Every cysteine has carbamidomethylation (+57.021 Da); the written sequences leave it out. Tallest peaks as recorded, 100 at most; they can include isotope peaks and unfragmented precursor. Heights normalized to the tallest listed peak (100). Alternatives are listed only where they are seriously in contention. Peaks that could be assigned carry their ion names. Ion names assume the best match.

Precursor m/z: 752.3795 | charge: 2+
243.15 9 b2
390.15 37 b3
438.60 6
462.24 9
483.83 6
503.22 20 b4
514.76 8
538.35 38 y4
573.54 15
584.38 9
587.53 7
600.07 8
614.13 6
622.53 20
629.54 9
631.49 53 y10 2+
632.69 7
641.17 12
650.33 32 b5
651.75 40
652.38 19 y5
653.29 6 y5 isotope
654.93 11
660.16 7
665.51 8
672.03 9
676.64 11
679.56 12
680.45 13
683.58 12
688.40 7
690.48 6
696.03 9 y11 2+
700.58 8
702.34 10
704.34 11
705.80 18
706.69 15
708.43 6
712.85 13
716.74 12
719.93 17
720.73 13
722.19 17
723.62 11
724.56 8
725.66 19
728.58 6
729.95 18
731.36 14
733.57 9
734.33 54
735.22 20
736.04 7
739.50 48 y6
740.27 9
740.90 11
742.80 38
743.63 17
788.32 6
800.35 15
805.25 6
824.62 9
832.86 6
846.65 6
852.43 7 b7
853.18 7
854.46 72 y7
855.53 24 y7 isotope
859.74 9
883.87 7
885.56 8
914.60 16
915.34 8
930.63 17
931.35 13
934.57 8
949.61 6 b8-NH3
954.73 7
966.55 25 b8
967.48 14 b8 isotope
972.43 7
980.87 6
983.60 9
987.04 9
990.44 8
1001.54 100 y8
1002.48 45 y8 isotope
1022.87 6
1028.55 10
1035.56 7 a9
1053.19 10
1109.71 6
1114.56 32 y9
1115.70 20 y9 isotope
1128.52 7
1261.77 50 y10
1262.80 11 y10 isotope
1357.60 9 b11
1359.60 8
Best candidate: LEFLFDSNPFFK, 0.99
PTMs: none; Chemical formula: C75H102N14O19; Precursor mass error: -0.1 ppm; Bond coverage: 9 of 11; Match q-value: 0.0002; Organism: Ceratopteris richardii; Neutral mass: 1502.744 Da; Order not fixed by the main ion series: P9-F11

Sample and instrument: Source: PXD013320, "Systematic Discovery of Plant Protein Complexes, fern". Sample origin: Ceratopteris richardii. Proteolysis: trypsin. The instrument used was Orbitrap Fusion. Expect fragment mass errors of up to 0.5 m/z.